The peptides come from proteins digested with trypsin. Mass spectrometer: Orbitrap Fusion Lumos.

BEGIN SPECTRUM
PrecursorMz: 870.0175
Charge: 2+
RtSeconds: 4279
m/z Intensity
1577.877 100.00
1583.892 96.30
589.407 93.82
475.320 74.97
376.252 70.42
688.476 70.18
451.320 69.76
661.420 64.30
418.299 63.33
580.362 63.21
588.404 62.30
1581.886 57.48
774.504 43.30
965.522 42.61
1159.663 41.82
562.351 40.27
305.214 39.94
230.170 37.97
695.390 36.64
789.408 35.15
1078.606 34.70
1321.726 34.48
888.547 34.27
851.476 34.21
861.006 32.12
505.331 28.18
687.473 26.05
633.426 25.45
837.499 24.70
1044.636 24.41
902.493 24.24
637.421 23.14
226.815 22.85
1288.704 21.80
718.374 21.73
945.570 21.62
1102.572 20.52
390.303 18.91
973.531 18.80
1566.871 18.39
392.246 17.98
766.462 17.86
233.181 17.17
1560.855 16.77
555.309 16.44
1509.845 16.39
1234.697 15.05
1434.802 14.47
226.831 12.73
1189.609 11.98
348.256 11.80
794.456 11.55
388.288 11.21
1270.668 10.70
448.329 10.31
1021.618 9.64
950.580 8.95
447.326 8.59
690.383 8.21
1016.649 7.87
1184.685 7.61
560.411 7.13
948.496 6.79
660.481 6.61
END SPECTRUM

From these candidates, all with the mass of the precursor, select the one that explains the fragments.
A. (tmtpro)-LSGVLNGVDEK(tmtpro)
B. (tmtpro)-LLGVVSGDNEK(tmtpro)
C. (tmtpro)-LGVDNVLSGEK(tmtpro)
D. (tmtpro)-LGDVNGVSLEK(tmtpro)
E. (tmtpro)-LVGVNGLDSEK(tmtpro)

(tmtpro)-LSGVLNGVDEK(tmtpro), candidate A. Matched b and y ions per candidate: 19 for A, 8 for B, 8 for C, 7 for D and 6 for E.

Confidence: highly likely
Annotation: 305.21 intact tag | 390.30 a1+ | 418.30 b1+ | 451.32 y1+ | 505.33 b2+ | 562.35 b3+ | 580.36 y2+ | 633.43 a4+ | 661.42 b4+ | 695.39 y3+ | 774.50 b5+ | 794.46 y4+ | 851.48 y5+ | 861.01 precursor-H2O++ | 888.55 b6+ | 945.57 b7+ | 948.50 y6-NH3+ | 965.52 y6+ | 1044.64 b8+ | 1078.61 y7+ | 1159.66 b9+ | 1234.70 y9+ | 1288.70 b10+ | 1321.73 y10+
Likely co-fragmented peptide: (tmtpro)-SYYALAESVK(tmtpro)/2 at m/z 870.00, with 555.31 b2+ | 637.42 y3+ | 718.37 b3+ | 766.46 y4+ | 789.41 b4+ | 837.50 y5+ | 902.49 b5+ | 950.58 y6+ | 973.53 b6+ | 1021.62 y7+ | 1102.57 b7+ | 1184.69 y8+ | 1189.61 b8+